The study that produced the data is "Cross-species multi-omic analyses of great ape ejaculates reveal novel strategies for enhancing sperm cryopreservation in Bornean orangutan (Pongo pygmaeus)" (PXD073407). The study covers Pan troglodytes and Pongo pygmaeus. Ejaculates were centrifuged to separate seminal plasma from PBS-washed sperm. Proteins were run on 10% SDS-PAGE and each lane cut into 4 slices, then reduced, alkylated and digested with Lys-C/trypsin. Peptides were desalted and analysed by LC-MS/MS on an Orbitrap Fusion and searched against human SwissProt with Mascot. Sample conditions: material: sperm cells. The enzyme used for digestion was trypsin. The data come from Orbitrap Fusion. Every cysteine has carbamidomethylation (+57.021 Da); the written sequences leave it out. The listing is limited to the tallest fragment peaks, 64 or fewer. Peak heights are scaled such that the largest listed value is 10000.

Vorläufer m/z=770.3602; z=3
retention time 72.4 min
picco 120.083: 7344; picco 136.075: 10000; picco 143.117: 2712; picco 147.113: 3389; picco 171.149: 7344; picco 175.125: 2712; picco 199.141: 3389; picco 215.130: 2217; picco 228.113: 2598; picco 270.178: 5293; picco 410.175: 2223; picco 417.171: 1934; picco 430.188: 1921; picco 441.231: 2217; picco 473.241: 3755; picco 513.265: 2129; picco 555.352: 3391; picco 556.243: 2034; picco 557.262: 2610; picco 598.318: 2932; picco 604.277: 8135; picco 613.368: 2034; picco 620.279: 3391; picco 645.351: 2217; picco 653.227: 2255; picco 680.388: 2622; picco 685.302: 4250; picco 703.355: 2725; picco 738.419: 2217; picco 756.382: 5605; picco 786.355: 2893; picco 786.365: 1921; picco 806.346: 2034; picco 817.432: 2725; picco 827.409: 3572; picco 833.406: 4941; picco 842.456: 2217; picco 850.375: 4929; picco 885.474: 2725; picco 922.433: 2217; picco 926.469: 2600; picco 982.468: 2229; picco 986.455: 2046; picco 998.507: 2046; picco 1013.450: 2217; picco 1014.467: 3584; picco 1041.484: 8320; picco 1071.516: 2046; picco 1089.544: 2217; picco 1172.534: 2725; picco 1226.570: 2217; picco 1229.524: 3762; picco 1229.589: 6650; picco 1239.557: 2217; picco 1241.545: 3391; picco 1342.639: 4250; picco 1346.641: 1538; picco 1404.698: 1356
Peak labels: 147.113 [y1 +K]; 604.277 [y4 +YM[Oxidation]F]; 703.355 [y5 +V]; 850.375 [y6 +M[Oxidation]]; 1013.450 [y7 +Y]; 1239.557 [y9 +PE]; 620.279 [y9(2+)]; 199.141 [b2 +VV]; 270.178 [b3 +A]; 598.318 [b6 +VND]; 842.456 [b8 +PF]; 171.149 [a2]; 410.175 [internal YM[Oxidation]V]; 473.241 [internal DPFI]; 120.083 [imm(F)]; 136.075 [imm(Y)]
Call: VVAVNDPFIDPEYM[Oxidation]VYM[Oxidation]FK 99%
PTMs: oxidation on M14 and oxidation on M17; Chemical formula: C108H157N21O31S2; Calculated monoisotopic mass: 2308.0796 Da; Error: -9.0 ppm; Intensity explained: 37%; Bond coverage: 10 of 18; Organism: Pan troglodytes; Precursor neutral mass: 2308.059 Da; Order not shown by the fragments: V4-D6, P7-F8, I9-D10, P11-E12, Y16-F18
Likely also present: VVIGMDVAASEFFR, 2+, precursor 770.89. Ions: 827.409 [y7]; 926.469 [y8]; 1172.534 [y10]; 1342.639 [y12]